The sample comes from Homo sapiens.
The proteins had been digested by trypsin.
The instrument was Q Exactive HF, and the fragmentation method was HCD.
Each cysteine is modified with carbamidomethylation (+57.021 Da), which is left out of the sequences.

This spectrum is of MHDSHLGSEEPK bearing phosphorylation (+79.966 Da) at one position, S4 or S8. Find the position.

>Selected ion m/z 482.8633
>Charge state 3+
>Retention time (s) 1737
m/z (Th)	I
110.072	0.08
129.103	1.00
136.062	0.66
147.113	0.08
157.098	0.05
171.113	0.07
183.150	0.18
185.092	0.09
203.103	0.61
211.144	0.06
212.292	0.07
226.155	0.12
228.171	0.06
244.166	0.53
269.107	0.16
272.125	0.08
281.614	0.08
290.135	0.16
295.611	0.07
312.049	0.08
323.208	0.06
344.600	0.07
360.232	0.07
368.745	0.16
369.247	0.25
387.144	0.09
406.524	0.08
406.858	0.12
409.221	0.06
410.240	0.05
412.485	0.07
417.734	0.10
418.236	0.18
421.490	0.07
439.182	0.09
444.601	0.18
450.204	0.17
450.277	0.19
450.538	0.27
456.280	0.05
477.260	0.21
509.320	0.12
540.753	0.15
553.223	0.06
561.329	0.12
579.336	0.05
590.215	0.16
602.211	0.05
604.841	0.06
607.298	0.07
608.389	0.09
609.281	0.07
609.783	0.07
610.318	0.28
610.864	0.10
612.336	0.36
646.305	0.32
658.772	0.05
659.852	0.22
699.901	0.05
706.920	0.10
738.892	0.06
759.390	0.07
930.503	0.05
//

It is on S4, making the peptide MHDS[+79.9663]HLGSEEPK. The ions b5++ at 344.600, y6+ at 646.305 and y7+ at 759.390 fit S4 and not S8.

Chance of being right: 0.99
Marked peaks:
110.072,immonium H
129.103,y1-H2O+
147.113,y1+
226.155,y2-H2O+
244.166,y2+
269.107,b2+
295.611,b5-H3PO4++
344.600,b5++
439.182,y11+++
450.204,prec-H3PO4+++
450.538,prec-H3PO4+++ isotope
540.753,y10-H3PO4++
553.223,b10-H3PO4++
590.215,b5-H3PO4+
602.211,b10++
609.281,y11-H3PO4++
609.783,y11-H3PO4++ isotope
646.305,y6+
759.390,y7+